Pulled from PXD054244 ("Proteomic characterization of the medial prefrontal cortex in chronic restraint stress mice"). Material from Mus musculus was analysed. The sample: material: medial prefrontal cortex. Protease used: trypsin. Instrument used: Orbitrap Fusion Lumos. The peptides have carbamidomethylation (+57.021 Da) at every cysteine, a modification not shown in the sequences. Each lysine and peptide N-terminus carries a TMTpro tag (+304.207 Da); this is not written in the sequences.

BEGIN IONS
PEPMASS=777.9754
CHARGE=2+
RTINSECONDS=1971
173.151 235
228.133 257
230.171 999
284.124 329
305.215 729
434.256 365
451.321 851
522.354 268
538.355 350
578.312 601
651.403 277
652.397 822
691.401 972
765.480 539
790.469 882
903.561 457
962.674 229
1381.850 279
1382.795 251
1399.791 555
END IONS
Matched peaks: 451.321: y1 +K; 538.355: y2 +S; 652.397: y3 +N; 765.480: y4 +I; 434.256: b1 +E; 578.312: b3 +GS; 691.401: b4 +L; 790.469: b5 +V; 903.561: b6 +I; 228.133: int(IN); 305.215: intact tag
Plausible peptides:
  EGSLVINSK: very high, 99%
Chemical formula: C56[13C]14H121N13[15N]4O21; Theoretical neutral mass: 1553.9274 Da; Precursor mass error: +5.7 ppm; Share of listed intensity explained: 67%; Bonds covered: 7 of 8; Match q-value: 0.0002; Neutral mass: 1553.936 Da; Order not shown by the fragments: G2-S3